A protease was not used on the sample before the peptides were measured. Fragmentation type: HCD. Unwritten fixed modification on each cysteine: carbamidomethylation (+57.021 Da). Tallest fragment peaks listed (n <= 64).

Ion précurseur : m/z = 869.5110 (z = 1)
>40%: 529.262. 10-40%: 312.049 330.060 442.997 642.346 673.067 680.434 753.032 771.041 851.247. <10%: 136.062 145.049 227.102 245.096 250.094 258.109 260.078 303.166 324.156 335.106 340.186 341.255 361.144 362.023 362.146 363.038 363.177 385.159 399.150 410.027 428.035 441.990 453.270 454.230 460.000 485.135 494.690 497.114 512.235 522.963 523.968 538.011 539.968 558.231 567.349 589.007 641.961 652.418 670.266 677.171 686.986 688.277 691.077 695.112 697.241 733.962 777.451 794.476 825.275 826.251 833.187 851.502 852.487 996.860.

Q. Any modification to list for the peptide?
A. No, nothing to report.

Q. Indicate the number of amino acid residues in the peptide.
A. The peptide is 8 residues long.

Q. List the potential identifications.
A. KVIPELNG
Assignment confidence: 0.98

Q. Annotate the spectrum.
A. 303.166 [y3]; 529.262 [y5]; 642.346 [y6]; 341.255 [b3]; 567.349 [b5]; 680.434 [b6]; 794.476 [b7]; 512.235 [y5-17]; 777.451 [b7-17]; 851.502 [precursor-18]; 852.487 [precursor-17]; 340.186 [internal IPE]; 453.270 [internal IPEL]; 454.230 [internal PELN]